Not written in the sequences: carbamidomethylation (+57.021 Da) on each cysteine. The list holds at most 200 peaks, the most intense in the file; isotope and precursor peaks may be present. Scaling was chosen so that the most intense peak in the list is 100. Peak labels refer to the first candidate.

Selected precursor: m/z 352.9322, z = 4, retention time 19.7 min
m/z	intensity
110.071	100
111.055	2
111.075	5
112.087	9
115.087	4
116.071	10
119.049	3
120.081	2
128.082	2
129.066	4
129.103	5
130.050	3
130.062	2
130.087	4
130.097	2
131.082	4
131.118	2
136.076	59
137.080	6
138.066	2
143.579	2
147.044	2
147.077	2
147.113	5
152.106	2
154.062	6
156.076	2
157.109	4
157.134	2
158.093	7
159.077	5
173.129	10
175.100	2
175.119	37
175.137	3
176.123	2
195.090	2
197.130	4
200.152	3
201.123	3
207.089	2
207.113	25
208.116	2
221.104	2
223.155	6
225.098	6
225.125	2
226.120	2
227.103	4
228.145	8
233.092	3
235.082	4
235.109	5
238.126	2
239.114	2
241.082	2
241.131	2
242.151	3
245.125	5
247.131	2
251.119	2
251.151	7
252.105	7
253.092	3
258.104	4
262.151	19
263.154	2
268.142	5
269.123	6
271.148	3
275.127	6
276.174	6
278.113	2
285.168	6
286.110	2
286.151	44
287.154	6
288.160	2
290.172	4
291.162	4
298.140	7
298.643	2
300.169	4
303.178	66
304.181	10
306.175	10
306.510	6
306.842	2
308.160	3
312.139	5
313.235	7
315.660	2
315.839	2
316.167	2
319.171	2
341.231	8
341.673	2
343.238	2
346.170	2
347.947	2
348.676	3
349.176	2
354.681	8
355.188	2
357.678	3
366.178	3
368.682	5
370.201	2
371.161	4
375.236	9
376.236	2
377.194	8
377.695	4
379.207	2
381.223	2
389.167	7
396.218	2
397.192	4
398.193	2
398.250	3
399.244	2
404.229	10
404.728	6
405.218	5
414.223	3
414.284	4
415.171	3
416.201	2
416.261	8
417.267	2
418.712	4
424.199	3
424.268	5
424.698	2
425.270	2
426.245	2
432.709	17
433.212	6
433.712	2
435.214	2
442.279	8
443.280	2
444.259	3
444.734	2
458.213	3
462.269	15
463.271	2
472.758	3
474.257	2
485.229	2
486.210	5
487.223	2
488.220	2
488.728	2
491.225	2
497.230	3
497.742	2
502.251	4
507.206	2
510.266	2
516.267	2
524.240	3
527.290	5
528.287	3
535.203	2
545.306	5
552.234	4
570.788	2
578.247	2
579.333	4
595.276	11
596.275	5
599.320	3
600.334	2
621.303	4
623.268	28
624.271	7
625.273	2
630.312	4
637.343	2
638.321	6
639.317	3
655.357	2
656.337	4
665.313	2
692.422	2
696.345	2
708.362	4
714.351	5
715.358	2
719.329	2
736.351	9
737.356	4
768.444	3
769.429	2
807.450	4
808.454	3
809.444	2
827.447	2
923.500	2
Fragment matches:
  110.071 Imm-H
  111.075 Imm-H isotope
  112.087 Imm-R-NH3
  136.076 Imm-Y
  137.080 Imm-Y isotope
  143.579 y2-NH3(2+)
  157.109 y1-H2O
  158.093 y1-NH3
  175.119 y1
  176.123 y1 isotope
  207.113 a2
  208.116 a2 isotope
  223.155 HI-CO internal
  235.109 b2
  242.151 IQ internal
  247.131 HH-CO internal
  251.151 HI internal
  275.127 HH internal
  278.113 YN internal
  285.168 y2-H2O
  286.151 y2-NH3
  287.154 y2-NH3 isotope
  288.160 y2-NH3 2nd isotope
  303.178 y2
  304.181 y2 isotope
  312.139 b5(2+)
  348.676 parent-NH3(4+)
  368.682 b6(2+)
  379.207 HIQ internal
  389.167 NHH internal
  398.250 y3-H2O
  415.171 YNH internal
  416.261 y3
  417.267 y3 isotope
  424.199 b7-NH3(2+)
  424.698 b7-NH3(2+) isotope
  432.709 b7(2+)
  433.212 b7(2+) isotope
  433.712 b7(2+) 2nd isotope
  458.213 a4
  486.210 b4
  488.220 b8-H2O(2+)
  497.230 b8(2+)
  502.251 NHHI internal
  516.267 HHIQ internal
  527.290 y4-H2O
  545.306 y4
  552.234 YNHH internal
  595.276 a5
  596.275 a5 isotope
  623.268 b5
  624.271 b5 isotope
  625.273 b5 2nd isotope
  655.357 y5-H2O
  656.337 y5-NH3
  708.362 a6
  719.329 b6-NH3
  736.351 b6
  737.356 b6 isotope
  768.444 y6-H2O
  769.429 y6-NH3
  923.500 y7
Assignment: AYNHHIQELQR (99%)
Mods: none
Matched intensity: 55%
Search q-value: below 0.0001
Protein: Vacuolar protein sorting-associated protein 18 homolog (VPS18, Q9P253)
Observed mass: 1407.700 Da
Order not fixed by the main ion series: A1-Y2, N3-H4
Another precursor seems to contribute: RALTHIDHSLSR (4+), giving b2 228.145, y2 262.151, b3 341.231, y3 375.236, b4 442.279, y4 462.269, b5 579.333, b6 692.422, y6 714.351, b7 807.450

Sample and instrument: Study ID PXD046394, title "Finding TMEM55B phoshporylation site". In terms of species, the sample is from Homo sapiens. Sample conditions: strain: U2OS; material: cells; genotype: TMEM55B wild type-GFP expression (adenovirus); treatment: sodium arsenite; dose: 300 µM; time: 2 h; extract: GFP pull-down, gel band, chymotrypsin digest. Fragmentation by HCD; spectra measured on Orbitrap Fusion Lumos.